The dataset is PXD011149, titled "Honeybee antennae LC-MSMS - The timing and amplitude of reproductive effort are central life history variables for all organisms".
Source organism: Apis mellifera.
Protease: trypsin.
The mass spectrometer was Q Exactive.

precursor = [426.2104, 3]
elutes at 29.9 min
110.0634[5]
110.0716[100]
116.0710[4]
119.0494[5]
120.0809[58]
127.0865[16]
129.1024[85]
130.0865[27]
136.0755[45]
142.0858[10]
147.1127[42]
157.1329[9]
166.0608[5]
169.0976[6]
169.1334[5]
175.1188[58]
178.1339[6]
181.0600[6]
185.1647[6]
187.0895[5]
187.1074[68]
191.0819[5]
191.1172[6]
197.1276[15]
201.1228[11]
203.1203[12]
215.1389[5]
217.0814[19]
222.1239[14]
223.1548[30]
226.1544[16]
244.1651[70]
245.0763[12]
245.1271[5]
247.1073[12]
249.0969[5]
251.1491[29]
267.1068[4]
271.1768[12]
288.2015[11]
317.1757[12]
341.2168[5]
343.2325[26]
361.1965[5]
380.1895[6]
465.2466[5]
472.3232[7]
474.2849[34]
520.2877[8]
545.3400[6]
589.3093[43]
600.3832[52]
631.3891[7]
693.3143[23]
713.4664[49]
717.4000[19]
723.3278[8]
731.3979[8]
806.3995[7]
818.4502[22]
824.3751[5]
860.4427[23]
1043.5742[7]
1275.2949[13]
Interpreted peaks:
  175.12 y1
  187.11 a2
  271.18 y2-NH3
  288.20 y2
  465.25 y7-H2O++
  474.28 y3
  589.31 y4
  717.40 y5
  818.45 y6
Rank 1: DVDETKDWIR (confidence 99%)
Theoretical neutral mass: 1275.6095 Da
Bonds covered: 6 of 9
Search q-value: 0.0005